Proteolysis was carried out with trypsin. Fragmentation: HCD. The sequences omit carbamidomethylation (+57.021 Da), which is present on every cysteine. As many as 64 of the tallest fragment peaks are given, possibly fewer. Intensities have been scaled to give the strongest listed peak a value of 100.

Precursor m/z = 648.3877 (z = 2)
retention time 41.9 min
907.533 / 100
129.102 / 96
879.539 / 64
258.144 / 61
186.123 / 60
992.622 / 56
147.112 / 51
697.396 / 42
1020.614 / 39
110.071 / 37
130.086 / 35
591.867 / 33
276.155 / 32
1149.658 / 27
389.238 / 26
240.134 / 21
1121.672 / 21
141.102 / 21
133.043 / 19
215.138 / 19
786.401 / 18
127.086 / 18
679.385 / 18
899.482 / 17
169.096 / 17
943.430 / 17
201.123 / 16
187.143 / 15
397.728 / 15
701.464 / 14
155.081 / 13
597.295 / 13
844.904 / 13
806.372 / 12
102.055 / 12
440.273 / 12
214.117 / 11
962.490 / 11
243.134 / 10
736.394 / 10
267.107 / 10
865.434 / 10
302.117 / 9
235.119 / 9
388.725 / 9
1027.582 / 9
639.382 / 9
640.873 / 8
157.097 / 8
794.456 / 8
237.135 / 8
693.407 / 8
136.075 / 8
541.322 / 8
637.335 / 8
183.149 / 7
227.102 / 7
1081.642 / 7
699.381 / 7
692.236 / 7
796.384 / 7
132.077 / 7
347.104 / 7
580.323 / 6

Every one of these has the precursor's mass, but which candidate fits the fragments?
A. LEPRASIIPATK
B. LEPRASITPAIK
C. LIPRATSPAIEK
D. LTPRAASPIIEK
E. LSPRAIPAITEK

Choose D, LTPRAASPIIEK.

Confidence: 99%
Annotation:
immonium E 102.055
y1-H2O+ 129.102
y1-NH3+ 130.086
y1+ 147.112
a2+ 187.143
b2+ 215.138
y2-H2O+ 258.144
y2+ 276.155
b8-H2O++ 388.725
y3+ 389.238
b8++ 397.728
y10++ 541.322
parent-H2O++ 639.382
b7-H2O+ 679.385
b7+ 697.396
b8+ 794.456
a9+ 879.539
b9+ 907.533
a10+ 992.622
b10+ 1020.614
y10+ 1081.642
b11+ 1149.658